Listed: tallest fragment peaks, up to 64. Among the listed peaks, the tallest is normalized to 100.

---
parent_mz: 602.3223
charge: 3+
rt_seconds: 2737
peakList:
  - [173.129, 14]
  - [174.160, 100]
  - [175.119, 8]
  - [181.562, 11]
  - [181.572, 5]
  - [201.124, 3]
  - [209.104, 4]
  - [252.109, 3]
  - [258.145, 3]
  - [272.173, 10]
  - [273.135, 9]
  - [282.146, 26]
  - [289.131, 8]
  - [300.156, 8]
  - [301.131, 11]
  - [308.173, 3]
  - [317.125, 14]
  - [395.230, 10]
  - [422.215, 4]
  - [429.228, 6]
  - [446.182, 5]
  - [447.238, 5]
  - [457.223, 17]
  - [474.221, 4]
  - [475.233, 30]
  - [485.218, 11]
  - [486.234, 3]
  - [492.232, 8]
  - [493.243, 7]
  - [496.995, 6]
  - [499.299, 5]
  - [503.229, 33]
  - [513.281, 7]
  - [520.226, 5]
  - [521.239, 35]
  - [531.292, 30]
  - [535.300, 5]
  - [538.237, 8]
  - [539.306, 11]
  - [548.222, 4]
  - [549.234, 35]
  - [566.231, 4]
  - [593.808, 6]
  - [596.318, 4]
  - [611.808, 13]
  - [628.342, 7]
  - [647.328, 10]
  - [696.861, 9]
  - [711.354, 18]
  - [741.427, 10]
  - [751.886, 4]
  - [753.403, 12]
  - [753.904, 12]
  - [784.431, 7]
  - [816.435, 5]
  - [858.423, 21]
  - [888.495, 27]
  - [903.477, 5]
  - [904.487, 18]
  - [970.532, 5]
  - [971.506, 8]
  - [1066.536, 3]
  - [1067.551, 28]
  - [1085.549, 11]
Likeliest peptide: EK[Acetyl]IVAHNIFGDHNLR [0.98]
Formula: C80H125N25O23
Error: +3.9 ppm
Cleavages seen: 10 of 14
From protein: E3 ubiquitin-protein ligase TOM1 (TOM1, Q03280)
Organism: Saccharomyces cerevisiae
Precursor neutral mass: 1803.945 Da
Order not fixed by the main ion series: E1-K2, G10-D11, H12-L14
Ions assigned:
| m/z | ion |
|---|---|
| 175.12 | y1 |
| 282.15 | b2-18 |
| 300.16 | b2 |
| 308.17 | int(VAH) |
| 395.23 | b3-18 |
| 422.22 | int(VAHN) |
| 539.31 | y4 |
| 596.32 | parent-18^3 |
| 611.81 | y10^2 |
| 647.33 | y11^2 |
| 696.86 | y12^2 |
| 711.35 | y6 |
| 753.40 | y13^2 |
| 753.90 | y13^2 iso1 |
| 816.44 | b7-18 |
| 858.42 | y7 |
| 971.51 | y8 |
| 1085.55 | y9 |

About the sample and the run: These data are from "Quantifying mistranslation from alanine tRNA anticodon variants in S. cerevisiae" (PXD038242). Organism(s): Saccharomyces cerevisiae. The digestion used trypsin. Instrument used: Orbitrap Eclipse. Fragmentation used: HCD.